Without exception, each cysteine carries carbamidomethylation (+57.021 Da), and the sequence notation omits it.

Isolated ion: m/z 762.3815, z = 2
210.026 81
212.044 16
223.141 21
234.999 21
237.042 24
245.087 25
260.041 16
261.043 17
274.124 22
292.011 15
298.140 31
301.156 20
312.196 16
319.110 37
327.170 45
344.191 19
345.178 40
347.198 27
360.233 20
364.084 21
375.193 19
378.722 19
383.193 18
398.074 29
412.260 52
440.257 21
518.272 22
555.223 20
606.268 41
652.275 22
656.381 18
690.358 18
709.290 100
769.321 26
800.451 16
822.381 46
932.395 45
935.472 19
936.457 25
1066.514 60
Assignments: 652.275 is y5, 709.290 is y6, 822.381 is y7, 935.472 is y8, 1066.514 is y9, 345.178 is b4, 327.170 is b4-H2O, 440.257 is b5-H2O
Best hit: ATATIMLLGDTCTR, probability 90%
Calculated mass: 1522.7483 Da; Bond coverage: 6 of 13; From protein: Lipoyl synthase, mitochondrial (LIP5, P32875); Position in protein: 170-183; Species: Saccharomyces cerevisiae; Neutral mass: 1522.748 Da; Residues the ladder does not order: A1-T4, D10-R14

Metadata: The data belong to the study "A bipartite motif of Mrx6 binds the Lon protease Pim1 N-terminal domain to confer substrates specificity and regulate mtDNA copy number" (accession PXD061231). Sample species: Saccharomyces cerevisiae. Isolated mitochondria solubilised in urea/thiourea, reduced, alkylated, trypsin digested (or on-bead digestion after immunoprecipitation), C18 stage-tip desalting; nano-LC C18 90 min gradient on Impact II Q-TOF, data-dependent top-18 MS/MS. Recorded for this sample: material: mitochondria. Protease for the digest: trypsin. Measurements were performed with impact II as the instrument. Fragment peaks have been charge-reduced to 1+ wherever their charge could be determined.